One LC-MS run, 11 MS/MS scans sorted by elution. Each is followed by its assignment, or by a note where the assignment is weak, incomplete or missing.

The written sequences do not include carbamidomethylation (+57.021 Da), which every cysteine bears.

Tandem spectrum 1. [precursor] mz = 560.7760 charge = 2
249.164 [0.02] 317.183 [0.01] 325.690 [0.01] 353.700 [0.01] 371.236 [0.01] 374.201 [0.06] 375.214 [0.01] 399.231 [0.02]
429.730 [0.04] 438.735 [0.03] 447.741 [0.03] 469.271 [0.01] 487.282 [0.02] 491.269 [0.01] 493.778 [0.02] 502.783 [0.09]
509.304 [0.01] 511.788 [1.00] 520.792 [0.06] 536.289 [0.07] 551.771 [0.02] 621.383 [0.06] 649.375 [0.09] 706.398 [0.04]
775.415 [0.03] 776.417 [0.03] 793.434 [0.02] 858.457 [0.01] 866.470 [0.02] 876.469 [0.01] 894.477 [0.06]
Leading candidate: RIEHLGST(+79.97)K (fair); RIEHLGS(+79.97)TK (speculative)
Localization is not certain.
From protein: Tensin-2 (TNS2, Q63HR2)
Protein's organism: Homo sapiens
Marked peaks for the leading candidate:
317.183,y(3)-H3PO4
353.700,b(6) 2+
371.236,a(3)
374.201,y(4)-H3PO4
399.231,b(3)
438.735,b(8)-H3PO4 2+
487.282,y(5)-H3PO4
511.788,precursor-H3PO4 2+
536.289,b(4)
551.771,precursor-H2O 2+
621.383,a(5)
649.375,b(5)
706.398,b(6)
775.415,b(7)-H2O
776.417,b(7)-NH3
793.434,b(7)
866.470,y(8)-H3PO4
876.469,b(8)-H3PO4

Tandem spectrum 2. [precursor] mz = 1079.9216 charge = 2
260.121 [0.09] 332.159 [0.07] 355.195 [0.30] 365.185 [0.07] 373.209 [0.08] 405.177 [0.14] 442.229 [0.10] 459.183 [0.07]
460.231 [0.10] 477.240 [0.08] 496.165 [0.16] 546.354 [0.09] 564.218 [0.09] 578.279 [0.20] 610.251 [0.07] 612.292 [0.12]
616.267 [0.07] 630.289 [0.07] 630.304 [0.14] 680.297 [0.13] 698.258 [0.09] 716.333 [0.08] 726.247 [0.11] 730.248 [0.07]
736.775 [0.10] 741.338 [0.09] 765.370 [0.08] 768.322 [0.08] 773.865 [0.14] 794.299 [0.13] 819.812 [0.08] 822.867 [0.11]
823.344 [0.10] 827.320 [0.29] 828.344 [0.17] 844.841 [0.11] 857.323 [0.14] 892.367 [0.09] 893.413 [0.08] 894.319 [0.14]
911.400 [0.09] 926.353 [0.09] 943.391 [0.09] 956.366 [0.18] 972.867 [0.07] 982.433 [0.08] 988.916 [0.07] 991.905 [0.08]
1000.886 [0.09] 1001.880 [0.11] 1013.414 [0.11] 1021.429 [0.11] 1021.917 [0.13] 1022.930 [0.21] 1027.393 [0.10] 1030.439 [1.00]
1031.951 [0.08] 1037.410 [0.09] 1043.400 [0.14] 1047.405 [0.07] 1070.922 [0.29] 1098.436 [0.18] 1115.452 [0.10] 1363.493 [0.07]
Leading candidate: SATLSS(+79.97)TESTASEM(+15.99)QEEM(+15.99)K (speculative); SATLSST(+79.97)ESTASEM(+15.99)QEEM(+15.99)K (speculative); SATLSSTES(+79.97)TASEM(+15.99)QEEM(+15.99)K (speculative); SATLS(+79.97)STESTASEM(+15.99)QEEM(+15.99)K (speculative)
Localization is not certain.
From protein: A-kinase anchor protein 12 (AKAP12, Q02952)
Protein's organism: Homo sapiens
Marked peaks for the leading candidate:
260.121,b(3)
355.195,b(4)-H2O
373.209,b(4)
405.177,y(3)-H2O
442.229,b(5)-H2O
460.231,b(5)
630.304,b(7)-H3PO4
680.297,y(5)
827.320,y(6)
844.841,y(15)-H3PO4 2+
857.323,b(8)
892.367,y(7)-CH4SO
926.353,b(9)-H2O
956.366,y(7)
1000.886,y(17) 2+
1027.393,b(10)-H2O
1043.400,y(8)
1070.922,precursor-H2O 2+
1098.436,b(11)-H2O

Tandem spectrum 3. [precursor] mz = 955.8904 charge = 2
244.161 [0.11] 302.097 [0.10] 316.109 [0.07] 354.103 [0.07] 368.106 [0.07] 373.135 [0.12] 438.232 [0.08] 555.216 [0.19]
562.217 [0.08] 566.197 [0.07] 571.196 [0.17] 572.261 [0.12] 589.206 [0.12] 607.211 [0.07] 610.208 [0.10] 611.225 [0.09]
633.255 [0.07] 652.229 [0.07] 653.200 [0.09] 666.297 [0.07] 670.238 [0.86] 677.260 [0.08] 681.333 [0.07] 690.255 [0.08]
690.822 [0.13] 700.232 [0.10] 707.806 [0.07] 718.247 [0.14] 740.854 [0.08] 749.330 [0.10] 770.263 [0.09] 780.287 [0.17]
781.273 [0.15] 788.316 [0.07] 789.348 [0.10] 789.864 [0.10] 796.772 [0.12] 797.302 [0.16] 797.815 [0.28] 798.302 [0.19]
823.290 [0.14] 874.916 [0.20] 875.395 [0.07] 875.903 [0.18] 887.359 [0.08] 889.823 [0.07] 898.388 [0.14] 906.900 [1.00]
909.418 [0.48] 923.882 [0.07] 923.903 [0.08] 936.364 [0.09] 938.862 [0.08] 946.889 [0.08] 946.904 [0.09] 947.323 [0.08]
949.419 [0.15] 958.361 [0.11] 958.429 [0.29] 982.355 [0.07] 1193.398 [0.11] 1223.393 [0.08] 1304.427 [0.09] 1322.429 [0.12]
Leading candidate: M(+15.99)ADFESGS(+79.97)IKNEEETK (fair); M(+15.99)ADFES(+79.97)GSIKNEEETK (speculative)
Localization is not certain.
From protein: Teashirt homolog 3 (TSHZ3, Q63HK5)
Protein's organism: Homo sapiens
Marked peaks for the leading candidate:
610.208,b(5)
633.255,b(6)-CH4SO
749.330,y(6)
789.348,y(13) 2+
823.290,b(8)-H3PO4
906.900,precursor-H3PO4 2+
936.364,b(9)-H3PO4
946.889,precursor-H2O 2+

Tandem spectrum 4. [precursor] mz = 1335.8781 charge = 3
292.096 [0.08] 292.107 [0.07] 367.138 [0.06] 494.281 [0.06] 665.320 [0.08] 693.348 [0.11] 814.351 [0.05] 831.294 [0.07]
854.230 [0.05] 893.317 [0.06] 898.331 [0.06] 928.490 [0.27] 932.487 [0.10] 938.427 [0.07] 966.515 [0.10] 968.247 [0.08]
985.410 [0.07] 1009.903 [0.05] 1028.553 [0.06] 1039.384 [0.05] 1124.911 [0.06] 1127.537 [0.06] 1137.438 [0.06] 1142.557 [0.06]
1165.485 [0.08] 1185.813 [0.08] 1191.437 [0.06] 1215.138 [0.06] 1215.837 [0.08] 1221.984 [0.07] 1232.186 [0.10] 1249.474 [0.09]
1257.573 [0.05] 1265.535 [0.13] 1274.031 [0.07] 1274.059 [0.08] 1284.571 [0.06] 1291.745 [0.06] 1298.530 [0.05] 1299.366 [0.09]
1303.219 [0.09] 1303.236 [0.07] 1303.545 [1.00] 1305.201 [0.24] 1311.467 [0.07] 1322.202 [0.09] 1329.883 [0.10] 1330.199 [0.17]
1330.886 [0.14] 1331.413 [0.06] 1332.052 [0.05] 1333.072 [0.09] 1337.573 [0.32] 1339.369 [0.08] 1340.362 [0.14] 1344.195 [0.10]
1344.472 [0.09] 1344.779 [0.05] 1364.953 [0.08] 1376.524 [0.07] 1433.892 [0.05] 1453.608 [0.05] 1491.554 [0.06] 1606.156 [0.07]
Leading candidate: YVTKPNS(+79.97)DDEDDGDEKEDDEEDKDDVPGPSTGGSLR (speculative); YVT(+79.97)KPNSDDEDDGDEKEDDEEDKDDVPGPSTGGSLR (speculative); Y(+79.97)VTKPNSDDEDDGDEKEDDEEDKDDVPGPSTGGSLR (speculative)
Localization is not certain.
Marked peaks for the leading candidate:
693.348,y(14) 2+
928.490,y(10)
985.410,b(8)
1265.535,y(24)-NH3 2+
1274.059,y(24) 2+
1303.219,precursor-H3PO4 3+
1329.883,precursor-H2O 3+
1330.199,precursor-NH3 3+
1453.608,y(27) 2+

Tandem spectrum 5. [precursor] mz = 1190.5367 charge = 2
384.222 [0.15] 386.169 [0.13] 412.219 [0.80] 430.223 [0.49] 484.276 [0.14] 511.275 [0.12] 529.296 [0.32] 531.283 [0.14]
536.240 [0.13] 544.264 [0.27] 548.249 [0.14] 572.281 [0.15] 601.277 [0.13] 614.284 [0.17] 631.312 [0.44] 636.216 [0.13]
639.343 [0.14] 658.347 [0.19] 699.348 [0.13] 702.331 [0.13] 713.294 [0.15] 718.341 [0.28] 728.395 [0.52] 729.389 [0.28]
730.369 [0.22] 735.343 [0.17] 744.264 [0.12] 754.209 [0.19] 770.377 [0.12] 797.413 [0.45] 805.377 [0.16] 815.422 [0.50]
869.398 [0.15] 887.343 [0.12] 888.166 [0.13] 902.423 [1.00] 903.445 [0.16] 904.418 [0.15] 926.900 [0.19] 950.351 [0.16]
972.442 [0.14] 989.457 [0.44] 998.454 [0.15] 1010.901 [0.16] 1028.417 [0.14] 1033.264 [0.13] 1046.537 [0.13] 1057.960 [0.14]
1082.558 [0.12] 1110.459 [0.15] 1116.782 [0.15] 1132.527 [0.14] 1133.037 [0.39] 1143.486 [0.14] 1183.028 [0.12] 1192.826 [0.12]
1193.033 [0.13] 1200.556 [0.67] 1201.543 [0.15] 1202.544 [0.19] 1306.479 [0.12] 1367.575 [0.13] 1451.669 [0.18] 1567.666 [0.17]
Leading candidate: ALSSAVQASPTS(+79.97)PGGSPSSPSSGQR (fair); ALSSAVQASPT(+79.97)SPGGSPSSPSSGQR (speculative)
Localization is not certain.
From protein: Histone-lysine N-methyltransferase 2A (KMT2A, Q03164)
Protein's organism: Homo sapiens
Marked peaks for the leading candidate:
412.219,b(5)-H2O
430.223,b(5)
529.296,b(6)
614.284,y(6)-NH3
631.312,y(6)
639.343,b(7)-H2O
718.341,y(7)
728.395,b(8)
797.413,b(9)-H2O
805.377,y(8)
815.422,b(9)
902.423,y(9)
972.442,y(10)-NH3
989.457,y(10)
1082.558,b(12)-H3PO4
1200.556,y(13)
1367.575,y(14)

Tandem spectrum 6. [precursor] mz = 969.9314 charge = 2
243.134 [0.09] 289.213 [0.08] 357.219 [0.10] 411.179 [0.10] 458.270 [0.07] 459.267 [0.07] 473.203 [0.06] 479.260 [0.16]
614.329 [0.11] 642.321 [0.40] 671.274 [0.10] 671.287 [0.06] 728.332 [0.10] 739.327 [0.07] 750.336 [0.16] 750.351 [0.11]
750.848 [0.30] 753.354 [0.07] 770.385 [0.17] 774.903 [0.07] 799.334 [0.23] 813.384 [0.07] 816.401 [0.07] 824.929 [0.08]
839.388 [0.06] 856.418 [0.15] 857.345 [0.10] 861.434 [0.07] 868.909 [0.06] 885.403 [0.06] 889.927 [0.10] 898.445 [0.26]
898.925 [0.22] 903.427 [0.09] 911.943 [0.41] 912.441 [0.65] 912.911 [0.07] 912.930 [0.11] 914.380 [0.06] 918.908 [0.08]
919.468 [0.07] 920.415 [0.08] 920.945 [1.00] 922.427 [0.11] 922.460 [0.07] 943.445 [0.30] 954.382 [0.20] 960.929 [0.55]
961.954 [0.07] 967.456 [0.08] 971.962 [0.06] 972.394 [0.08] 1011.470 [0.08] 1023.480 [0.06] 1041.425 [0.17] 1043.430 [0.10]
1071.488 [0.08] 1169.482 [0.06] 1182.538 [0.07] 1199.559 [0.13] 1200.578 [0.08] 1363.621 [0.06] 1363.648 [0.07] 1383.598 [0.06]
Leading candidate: ELVHYQQSPGEDTS(+79.97)LR (good); ELVHYQQSPGEDT(+79.97)SLR (speculative)
Localization is not certain.
Intensity explained: 52%
From protein: Unconventional myosin-Vb (MYO5B, Q9ULV0)
Protein's organism: Homo sapiens
Marked peaks for the leading candidate:
243.134,b(2)
357.219,y(3)-H3PO4
458.270,y(4)-H3PO4
479.260,b(4)
614.329,a(5)
642.321,b(5)
671.274,y(5)
750.351,y(13)-H3PO4 2+
753.354,b(6)-NH3
770.385,b(6)
799.334,y(13) 2+
856.418,y(8)-H3PO4
857.345,y(7)
898.445,b(7)
920.945,precursor-H3PO4 2+
943.445,y(9)-H3PO4
954.382,y(8)
960.929,precursor-H2O 2+
967.456,b(8)-H2O
1041.425,y(9)
1071.488,y(10)-H3PO4
1169.482,y(10)
1199.559,y(11)-H3PO4
1383.598,b(12)

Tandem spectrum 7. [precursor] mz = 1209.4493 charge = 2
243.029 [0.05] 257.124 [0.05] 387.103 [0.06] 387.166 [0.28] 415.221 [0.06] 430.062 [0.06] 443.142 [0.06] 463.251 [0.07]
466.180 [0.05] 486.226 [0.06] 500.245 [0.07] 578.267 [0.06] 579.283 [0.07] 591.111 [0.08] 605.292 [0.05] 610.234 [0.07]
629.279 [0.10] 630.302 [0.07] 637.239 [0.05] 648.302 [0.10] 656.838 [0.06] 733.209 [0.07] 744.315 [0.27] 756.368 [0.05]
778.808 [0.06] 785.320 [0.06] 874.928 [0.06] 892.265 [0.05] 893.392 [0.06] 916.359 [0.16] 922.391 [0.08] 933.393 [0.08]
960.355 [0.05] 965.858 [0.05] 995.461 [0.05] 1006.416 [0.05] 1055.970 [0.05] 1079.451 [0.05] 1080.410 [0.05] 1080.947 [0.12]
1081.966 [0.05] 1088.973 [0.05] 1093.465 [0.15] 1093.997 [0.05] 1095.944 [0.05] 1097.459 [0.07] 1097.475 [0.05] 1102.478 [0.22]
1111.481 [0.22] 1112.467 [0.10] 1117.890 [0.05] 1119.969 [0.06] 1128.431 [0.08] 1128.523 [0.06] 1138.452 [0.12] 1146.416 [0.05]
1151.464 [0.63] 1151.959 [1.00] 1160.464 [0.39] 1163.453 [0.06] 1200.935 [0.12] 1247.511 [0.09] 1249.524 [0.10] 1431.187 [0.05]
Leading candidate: RDDIEDGDSMISS(+79.97)ATS(+79.97)DTGSAK (speculative); RDDIEDGDSMIS(+79.97)S(+79.97)ATSDTGSAK (speculative); RDDIEDGDSMIS(+79.97)SATS(+79.97)DTGSAK (speculative); RDDIEDGDSMISSAT(+79.97)S(+79.97)DTGSAK (speculative)
Localization is not certain.
Marked peaks for the leading candidate:
387.166,b(3)
463.251,y(5)
500.245,b(4)
578.267,y(6)
629.279,b(5)
744.315,b(6)
916.359,b(8)
1160.464,precursor-H3PO4 2+
1200.935,precursor-NH3 2+
1247.511,b(11)

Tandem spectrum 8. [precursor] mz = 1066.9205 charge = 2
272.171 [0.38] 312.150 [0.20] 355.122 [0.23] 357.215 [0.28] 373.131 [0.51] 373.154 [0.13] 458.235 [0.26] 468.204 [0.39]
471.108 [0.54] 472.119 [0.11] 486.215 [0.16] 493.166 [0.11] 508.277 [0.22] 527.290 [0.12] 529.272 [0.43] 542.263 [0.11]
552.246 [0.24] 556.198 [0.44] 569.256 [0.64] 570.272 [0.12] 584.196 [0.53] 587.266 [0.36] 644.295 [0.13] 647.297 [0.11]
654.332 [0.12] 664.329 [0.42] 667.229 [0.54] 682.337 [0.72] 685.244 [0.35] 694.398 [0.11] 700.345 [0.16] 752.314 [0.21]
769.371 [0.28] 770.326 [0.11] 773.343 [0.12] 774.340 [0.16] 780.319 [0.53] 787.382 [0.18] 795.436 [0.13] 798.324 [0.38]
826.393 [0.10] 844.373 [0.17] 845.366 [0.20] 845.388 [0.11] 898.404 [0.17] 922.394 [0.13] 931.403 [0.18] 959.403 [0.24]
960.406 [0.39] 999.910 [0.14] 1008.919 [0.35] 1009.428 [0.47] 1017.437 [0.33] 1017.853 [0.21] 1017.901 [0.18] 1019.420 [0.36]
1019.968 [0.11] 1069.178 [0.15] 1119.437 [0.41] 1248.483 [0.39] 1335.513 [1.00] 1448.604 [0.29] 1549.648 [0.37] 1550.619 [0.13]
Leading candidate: SSS(+79.97)EITLSECDAEDAGEPR (tentative); SS(+79.97)SEITLSECDAEDAGEPR (speculative); S(+79.97)SSEITLSECDAEDAGEPR (speculative)
Localization is not certain.
From protein: Signal-induced proliferation-associated 1-like protein 3 (SIPA1L3, O60292)
Protein's organism: Homo sapiens
Marked peaks for the leading candidate:
272.171,y(2)
373.131,b(4)-H3PO4
458.235,y(4)
471.108,b(4)
486.215,b(5)-H3PO4
529.272,y(5)
556.198,a(5)
584.196,b(5)
587.266,b(6)-H3PO4
644.295,y(6)
667.229,b(6)-H2O
685.244,b(6)
700.345,b(7)-H3PO4
773.343,y(7)
780.319,b(7)-H2O
787.382,b(8)-H3PO4
798.324,b(7)
844.373,y(8)
959.403,y(9)
1119.437,y(10)
1248.483,y(11)
1335.513,y(12)
1448.604,y(13)
1549.648,y(14)

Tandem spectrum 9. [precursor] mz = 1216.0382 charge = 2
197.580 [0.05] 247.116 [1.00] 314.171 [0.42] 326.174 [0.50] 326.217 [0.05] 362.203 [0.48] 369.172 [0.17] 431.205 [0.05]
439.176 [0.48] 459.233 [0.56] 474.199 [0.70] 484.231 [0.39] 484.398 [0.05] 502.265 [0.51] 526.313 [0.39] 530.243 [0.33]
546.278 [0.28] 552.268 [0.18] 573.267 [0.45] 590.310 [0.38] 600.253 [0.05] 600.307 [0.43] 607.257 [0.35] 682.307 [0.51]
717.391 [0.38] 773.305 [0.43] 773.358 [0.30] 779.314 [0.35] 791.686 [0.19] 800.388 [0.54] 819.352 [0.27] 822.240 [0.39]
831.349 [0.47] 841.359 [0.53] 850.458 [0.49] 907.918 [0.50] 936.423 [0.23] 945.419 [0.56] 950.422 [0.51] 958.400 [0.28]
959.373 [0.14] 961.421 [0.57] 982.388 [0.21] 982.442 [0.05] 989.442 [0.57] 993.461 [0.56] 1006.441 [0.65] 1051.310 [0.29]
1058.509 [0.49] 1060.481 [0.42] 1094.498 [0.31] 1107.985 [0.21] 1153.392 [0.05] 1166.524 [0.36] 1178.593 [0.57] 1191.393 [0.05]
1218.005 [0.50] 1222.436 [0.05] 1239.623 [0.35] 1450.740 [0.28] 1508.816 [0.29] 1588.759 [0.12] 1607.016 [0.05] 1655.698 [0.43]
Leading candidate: AELVCLNNTEISENSS(+79.97)DLSQK (tentative); AELVCLNNT(+79.97)EISENSSDLSQK (speculative); AELVCLNNTEISENS(+79.97)SDLSQK (speculative)
Localization is not certain.
From protein: Ankycorbin (RAI14, Q9P0K7)
Protein's organism: Homo sapiens
Marked peaks for the leading candidate:
314.171,b(3)
362.203,y(3)
573.267,b(5)
590.310,y(5)
800.388,b(7)
958.400,y(8)
989.442,y(9)-H3PO4
1239.623,b(11)-H2O

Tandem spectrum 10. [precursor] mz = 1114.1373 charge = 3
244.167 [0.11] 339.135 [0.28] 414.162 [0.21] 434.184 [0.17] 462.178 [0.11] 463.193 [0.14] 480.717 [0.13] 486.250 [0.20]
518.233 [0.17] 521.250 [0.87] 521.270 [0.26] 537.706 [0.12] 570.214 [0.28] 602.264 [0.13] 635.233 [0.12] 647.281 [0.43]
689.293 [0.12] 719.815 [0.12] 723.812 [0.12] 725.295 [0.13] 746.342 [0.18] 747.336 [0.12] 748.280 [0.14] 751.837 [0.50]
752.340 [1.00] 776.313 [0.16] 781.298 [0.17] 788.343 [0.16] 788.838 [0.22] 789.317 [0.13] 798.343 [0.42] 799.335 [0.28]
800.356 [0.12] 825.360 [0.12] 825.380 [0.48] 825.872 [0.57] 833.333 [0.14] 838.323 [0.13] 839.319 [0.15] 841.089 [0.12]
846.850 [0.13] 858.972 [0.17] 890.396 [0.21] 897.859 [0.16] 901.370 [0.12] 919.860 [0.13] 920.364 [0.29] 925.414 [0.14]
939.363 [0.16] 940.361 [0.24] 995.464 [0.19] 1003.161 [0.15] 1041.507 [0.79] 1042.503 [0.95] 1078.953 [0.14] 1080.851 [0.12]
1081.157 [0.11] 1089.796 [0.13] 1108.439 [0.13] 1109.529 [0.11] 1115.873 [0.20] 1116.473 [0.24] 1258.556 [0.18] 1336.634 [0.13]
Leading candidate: (+42.01)-ASSS(+79.97)GSSPRPAPDENEFPFGCPPTVCQDPK (speculative); (+42.01)-ASSSGSS(+79.97)PRPAPDENEFPFGCPPTVCQDPK (speculative); (+42.01)-ASS(+79.97)SGSSPRPAPDENEFPFGCPPTVCQDPK (speculative); (+42.01)-AS(+79.97)SSGSSPRPAPDENEFPFGCPPTVCQDPK (speculative)
Localization is not certain.
Marked peaks for the leading candidate:
244.167,y(2)
414.162,b(5)-H3PO4
462.178,int. PFGC
521.250,y(9) 2+
647.281,y(5)
746.342,y(6)
751.837,y(13) 2+
825.380,y(14) 2+
919.860,b(17) 2+
939.363,b(9)
1041.507,y(9)
1042.503,y(9) isotope
1108.439,precursor-NH3 3+
1258.556,y(11)

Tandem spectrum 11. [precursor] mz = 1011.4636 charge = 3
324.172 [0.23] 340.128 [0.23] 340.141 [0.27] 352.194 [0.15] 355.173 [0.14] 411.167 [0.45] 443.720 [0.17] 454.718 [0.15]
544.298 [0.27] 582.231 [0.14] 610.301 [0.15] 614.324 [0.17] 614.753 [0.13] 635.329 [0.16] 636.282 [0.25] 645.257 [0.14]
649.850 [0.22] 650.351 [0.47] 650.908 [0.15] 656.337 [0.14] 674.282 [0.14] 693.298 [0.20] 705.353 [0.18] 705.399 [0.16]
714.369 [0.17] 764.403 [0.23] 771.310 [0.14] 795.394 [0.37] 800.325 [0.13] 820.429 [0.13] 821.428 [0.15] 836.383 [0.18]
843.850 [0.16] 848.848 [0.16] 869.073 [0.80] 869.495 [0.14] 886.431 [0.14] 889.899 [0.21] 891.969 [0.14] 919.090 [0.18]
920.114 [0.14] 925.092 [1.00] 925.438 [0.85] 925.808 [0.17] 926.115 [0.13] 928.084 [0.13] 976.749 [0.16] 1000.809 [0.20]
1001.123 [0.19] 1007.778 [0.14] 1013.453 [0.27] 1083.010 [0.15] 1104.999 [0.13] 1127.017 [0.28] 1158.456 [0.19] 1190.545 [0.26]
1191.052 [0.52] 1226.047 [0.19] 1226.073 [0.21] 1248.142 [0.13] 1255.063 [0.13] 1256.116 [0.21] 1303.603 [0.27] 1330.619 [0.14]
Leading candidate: CVPAPGAGASGGTS(+79.97)PSATQPNPAVFIFEHK (fair); CVPAPGAGASGGT(+79.97)SPSATQPNPAVFIFEHK (speculative); CVPAPGAGAS(+79.97)GGTSPSATQPNPAVFIFEHK (speculative)
Localization is not certain.
From protein: TBC1 domain family member 4 (TBC1D4, O60343)
Protein's organism: Homo sapiens
Marked peaks for the leading candidate:
544.298,y(9) 2+
649.850,y(11) 2+
656.337,y(5)-NH3
705.353,y(12)-NH3 2+
764.403,y(13) 2+
820.429,y(6)
891.969,y(16) 2+
925.438,b(11)
1083.010,y(20) 2+
1190.545,y(23) 2+
1191.052,y(23) 2+ isotope
1226.073,y(24) 2+

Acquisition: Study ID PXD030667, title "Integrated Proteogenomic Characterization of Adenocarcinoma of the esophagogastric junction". The origin of the sample is Homo sapiens. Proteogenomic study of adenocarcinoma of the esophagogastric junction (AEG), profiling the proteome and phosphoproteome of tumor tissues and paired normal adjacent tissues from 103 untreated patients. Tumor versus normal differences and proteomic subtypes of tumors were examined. Protease for the digest: trypsin. Mass spectrometer used: autoflex.